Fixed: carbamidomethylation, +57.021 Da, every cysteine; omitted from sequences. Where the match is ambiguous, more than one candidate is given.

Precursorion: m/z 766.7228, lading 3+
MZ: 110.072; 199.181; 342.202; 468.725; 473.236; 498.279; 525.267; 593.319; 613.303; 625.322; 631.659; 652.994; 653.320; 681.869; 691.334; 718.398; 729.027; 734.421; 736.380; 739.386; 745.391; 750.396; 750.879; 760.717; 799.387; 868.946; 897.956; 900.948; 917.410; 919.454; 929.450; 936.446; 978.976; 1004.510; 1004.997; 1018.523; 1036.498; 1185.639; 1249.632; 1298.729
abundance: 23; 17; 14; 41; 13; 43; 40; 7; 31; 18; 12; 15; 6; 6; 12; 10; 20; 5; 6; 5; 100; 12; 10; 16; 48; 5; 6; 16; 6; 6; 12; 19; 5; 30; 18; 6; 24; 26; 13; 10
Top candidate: LLDVHRPVGM(+15.99)DIHWDHVSR (secure)
Mods: oxidation on M10
Molecular formula: C101H156N32O28S
Share of listed intensity explained: 80%
Bond coverage: 10 of 18
Measured neutral mass: 2297.147 Da
Order not shown by the fragments: H5-R6, P7-D11, H16-R19
Ions assigned: 110.07 -> imm(H); 199.18 -> a2; 342.20 -> b3; 468.73 -> y7²⁺; 498.28 -> y4; 525.27 -> y8²⁺; 613.30 -> y5; 625.32 -> b11²⁺; 652.99 -> y16³⁺; 681.87 -> b12²⁺; 691.33 -> y17³⁺; 729.03 -> y18³⁺; 734.42 -> b6; 745.39 -> prec-CH4SO³⁺; 750.40 -> b13²⁺; 760.72 -> prec-H2O³⁺; 799.39 -> y6; 900.95 -> b15²⁺; 929.45 -> y15²⁺; 936.45 -> y7; 978.98 -> y16²⁺; 1036.50 -> y17²⁺; 1185.64 -> b11-CH4SO; 1249.63 -> b11; 1298.73 -> b12-CH4SO

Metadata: The material is from Homo sapiens. Frag. method: HCD.